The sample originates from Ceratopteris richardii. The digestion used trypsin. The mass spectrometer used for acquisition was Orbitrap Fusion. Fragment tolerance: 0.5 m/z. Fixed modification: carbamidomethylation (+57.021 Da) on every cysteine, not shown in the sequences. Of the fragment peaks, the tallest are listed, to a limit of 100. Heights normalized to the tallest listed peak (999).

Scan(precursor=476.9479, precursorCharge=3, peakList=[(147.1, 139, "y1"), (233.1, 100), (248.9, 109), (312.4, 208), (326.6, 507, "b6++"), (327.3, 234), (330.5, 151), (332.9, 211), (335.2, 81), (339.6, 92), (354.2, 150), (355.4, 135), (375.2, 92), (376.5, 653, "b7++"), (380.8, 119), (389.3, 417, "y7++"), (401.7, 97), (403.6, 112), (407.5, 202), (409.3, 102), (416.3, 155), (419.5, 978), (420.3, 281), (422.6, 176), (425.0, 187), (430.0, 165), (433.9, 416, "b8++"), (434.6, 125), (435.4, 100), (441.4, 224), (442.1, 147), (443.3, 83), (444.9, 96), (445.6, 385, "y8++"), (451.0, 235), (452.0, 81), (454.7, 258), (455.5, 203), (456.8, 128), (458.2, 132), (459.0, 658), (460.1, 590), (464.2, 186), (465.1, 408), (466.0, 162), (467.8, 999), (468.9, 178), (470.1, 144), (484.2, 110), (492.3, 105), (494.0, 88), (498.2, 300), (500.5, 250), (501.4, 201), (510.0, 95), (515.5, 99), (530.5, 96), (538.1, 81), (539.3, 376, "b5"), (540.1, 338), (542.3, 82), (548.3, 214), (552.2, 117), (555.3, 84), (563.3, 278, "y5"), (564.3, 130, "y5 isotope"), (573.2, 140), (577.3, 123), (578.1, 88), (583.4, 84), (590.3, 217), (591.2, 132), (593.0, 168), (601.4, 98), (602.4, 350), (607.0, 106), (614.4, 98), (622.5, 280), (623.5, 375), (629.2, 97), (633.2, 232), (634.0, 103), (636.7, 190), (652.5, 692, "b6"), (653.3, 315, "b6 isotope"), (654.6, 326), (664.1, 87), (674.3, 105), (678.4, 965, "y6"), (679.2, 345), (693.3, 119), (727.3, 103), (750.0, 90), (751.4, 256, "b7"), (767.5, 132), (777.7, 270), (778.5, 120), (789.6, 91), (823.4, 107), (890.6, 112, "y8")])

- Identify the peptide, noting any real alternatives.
  KLPSILVDETSVK (0.99)

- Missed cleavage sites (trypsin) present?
  1 missed: after K1.

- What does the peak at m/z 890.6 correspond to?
  The ion observed at m/z 890.6 is y8. It represents the last 8 residues (LVDETSVK), charge 1+.

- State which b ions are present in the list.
  b5, b6, b7 and b8.

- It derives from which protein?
  Proteasome subunit alpha type (KP509_01G066300, A0A8T2VM49), residues 51 to 63.